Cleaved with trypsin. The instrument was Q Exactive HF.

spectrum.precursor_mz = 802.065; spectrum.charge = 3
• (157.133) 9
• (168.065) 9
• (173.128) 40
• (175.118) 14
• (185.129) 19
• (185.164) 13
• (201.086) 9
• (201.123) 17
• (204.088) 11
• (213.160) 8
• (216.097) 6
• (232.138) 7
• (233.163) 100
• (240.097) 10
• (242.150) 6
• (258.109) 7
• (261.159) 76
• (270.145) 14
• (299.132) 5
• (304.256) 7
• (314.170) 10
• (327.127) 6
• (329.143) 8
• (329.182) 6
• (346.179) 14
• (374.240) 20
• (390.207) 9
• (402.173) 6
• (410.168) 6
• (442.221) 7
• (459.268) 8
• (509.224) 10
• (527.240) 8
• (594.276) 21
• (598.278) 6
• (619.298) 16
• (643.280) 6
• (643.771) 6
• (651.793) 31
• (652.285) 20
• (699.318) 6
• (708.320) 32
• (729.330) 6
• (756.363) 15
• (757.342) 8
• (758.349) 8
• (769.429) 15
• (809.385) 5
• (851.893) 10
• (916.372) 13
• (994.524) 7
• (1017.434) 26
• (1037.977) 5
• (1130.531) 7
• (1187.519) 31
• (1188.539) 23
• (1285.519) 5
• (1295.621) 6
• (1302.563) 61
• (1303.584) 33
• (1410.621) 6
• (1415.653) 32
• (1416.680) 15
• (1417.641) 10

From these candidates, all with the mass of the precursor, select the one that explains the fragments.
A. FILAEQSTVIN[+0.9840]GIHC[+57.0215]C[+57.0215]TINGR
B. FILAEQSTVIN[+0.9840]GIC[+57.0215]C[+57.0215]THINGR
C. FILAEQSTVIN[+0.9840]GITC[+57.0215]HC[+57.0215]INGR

C, FILAEQSTVIN[+0.9840]GITC[+57.0215]HC[+57.0215]INGR. Count the b and y ions that match: 16 for A, 16 for B and 19 for C.

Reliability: 98%
Matched peaks: 157.133 -> int(LA-CO), 173.128 -> int(TV-CO), 175.118 -> y1, 185.129 -> int(LA), 185.164 -> int(VI-CO), 201.086 -> int(AE), 201.123 -> int(TV), 213.160 -> int(VI), 216.097 -> int(QS), 232.138 -> y2, 233.163 -> a2, 240.097 -> int(EQ-H2O), 258.109 -> int(EQ), 261.159 -> b2, 314.170 -> int(LAE), 329.143 -> int(AEQ), 346.179 -> y3, 374.240 -> b3, 459.268 -> y4, 509.224 -> y8²⁺, 594.276 -> y10²⁺, 619.298 -> y5, 643.280 -> y11-NH3²⁺, 651.793 -> y11²⁺, 699.318 -> y12-H2O²⁺, 708.320 -> y12²⁺, 756.363 -> y6, 851.893 -> y15²⁺, 916.372 -> y7, 1017.434 -> y8, 1130.531 -> y9, 1187.519 -> y10, 1285.519 -> y11-NH3, 1302.563 -> y11, 1415.653 -> y12